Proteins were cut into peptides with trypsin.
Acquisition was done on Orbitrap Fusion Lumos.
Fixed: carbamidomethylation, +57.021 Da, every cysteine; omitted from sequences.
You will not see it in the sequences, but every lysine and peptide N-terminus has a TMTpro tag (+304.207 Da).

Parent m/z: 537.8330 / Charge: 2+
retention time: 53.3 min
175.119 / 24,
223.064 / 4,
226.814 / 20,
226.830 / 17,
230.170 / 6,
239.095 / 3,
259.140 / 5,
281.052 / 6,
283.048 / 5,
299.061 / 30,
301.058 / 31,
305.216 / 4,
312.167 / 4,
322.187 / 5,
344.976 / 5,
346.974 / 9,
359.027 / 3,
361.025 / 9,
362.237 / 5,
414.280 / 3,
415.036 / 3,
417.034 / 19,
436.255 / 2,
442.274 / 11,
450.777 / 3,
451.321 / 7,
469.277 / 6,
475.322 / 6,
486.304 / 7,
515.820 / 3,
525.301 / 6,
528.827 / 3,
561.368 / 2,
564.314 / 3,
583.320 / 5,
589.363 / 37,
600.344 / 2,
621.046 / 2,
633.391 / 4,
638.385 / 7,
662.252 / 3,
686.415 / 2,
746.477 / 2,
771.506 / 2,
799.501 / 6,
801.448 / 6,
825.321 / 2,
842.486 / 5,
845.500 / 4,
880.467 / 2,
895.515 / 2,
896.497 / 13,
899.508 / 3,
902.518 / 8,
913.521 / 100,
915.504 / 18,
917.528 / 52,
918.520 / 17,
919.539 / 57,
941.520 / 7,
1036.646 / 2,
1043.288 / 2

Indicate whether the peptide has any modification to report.
Nope.

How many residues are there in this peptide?
Residues: 7.

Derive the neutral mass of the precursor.
1073.651 Da, calculated as (m/z − 1.00728) × 2.

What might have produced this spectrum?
{"GLNPLTR": 0.99}

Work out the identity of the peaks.
175.12 y1
259.14 y2-NH3
305.22 cleaved tag
362.24 b1
469.28 y4-NH3
475.32 b2
486.30 y4
528.83 p-H2O++
561.37 a3
583.32 y5-NH3
589.36 b3
600.34 y5
686.42 b4
771.51 a5
799.50 b5

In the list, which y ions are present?
y1, y4 and y5.